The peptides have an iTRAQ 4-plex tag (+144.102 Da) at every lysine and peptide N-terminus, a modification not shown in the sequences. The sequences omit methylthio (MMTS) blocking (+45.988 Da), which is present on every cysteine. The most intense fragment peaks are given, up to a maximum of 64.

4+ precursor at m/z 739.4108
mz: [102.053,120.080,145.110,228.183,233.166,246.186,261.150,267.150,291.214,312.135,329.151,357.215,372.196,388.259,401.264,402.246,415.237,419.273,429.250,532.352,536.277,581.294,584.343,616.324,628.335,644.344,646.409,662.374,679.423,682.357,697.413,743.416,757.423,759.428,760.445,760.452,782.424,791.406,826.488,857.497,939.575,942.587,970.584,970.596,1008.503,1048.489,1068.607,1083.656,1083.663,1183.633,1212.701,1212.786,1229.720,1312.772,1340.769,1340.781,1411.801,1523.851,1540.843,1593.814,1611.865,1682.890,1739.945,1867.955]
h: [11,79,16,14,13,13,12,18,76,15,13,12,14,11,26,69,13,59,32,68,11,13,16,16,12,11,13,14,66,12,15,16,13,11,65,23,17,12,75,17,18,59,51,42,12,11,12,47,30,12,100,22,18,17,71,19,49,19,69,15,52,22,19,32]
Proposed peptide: QTKNPLLEQAEAAGEFIFFIQK [firm, 99%]
Formula: C129[13C]9H216N31[15N]3O37 | Monoisotopic mass: 2953.6279 Da | Precursor mass error: -4.7 ppm | Bonds covered: 18 of 21 | Protein match: Sulfurtransferase TusA family protein (DN052_09140, A0A2W1K2A6) | Location: 54-75 | Observed mass: 2953.614 Da | Order taken from the database: Q1-K3, E15-F16
Fragment annotation:
291.214	y1
419.273	y2
532.352	y3
679.423	y4
826.488	y5
939.575	y6
646.409	b3
760.452	b4
857.497	b5
429.250	b5(2+)
970.596	b6
1083.663	b7
1212.701	b8
1340.781	b9
1411.801	b10
1540.843	b11
1611.865	b12
1682.890	b13
1739.945	b14
402.246	y2-17
628.335	y9-17(2+)
743.416	b4-17
662.374	b9-17(2+)
697.413	b10-18(2+)
1523.851	b11-17
942.587	a6
1312.772	a9
102.053	imm E
120.080	imm F
145.110	whole tag

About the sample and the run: The specimen is from Acidithiobacillus ferrooxidans ATCC 53993. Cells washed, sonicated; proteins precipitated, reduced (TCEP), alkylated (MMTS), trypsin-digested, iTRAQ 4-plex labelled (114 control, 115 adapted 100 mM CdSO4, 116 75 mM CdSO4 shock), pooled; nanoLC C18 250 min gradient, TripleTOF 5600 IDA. Experimental condition: strain: ATCC 53993; material: cells; itraq mix: control (114), adapted to 100 mM CdSO4 (115), 60 min shock in 75 mM CdSO4 (116). Digestion was done with trypsin. Instrument used: TripleTOF 5600.